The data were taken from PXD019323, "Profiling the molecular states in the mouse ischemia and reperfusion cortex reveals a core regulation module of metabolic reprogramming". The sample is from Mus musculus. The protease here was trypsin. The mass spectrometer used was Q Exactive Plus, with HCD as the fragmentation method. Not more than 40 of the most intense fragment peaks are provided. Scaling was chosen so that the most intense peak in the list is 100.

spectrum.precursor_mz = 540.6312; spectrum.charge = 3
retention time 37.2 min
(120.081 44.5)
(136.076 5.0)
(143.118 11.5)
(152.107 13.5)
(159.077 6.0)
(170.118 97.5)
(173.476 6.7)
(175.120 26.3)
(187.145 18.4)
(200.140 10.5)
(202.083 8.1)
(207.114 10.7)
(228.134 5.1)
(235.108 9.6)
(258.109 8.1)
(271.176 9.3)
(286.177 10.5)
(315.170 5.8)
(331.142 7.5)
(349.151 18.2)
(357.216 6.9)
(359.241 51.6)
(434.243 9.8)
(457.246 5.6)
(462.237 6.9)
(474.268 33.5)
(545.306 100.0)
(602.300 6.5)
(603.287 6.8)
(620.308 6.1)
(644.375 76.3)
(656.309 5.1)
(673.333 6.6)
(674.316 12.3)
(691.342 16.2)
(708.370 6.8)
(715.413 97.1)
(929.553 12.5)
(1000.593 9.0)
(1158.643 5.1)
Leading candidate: FSNISAAK(+86.04)AVADAIR
Chance of being right: 90%
PTMs: hydroxyisobutyrylation on K8; Precursor error: +2.4 ppm; Intensity explained: 80%; Backbone bonds with an ion: 11 of 14; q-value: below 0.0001; Protein: T-complex protein 1 subunit delta (Cct4, P80315); Location: 35-49
Ions assigned: y1 = 175.120, y3 = 359.241, y4 = 474.268, y5 = 545.306, y6 = 644.375, y7 = 715.413, y8 = 929.553, y9 = 1000.593, y11 = 1158.643, b2 = 235.108, b3 = 349.151, b4 = 462.237, b6 = 620.308, b7 = 691.342, y2-NH3 = 271.176, y4-NH3 = 457.246, b3-H2O = 331.142, b6-H2O = 602.300, b6-NH3 = 603.287, b7-H2O = 673.333, b7-NH3 = 674.316, a2 = 207.114, a4 = 434.243, int(SA) = 159.077, int(NI-CO) = 200.140, int(SN) = 202.083, int(NI) = 228.134, int(ADA) = 258.109, int(AK(+86.04)) = 286.177, int(SNI) = 315.170, int(AAK(+86.04)) = 357.216, immonium F = 120.081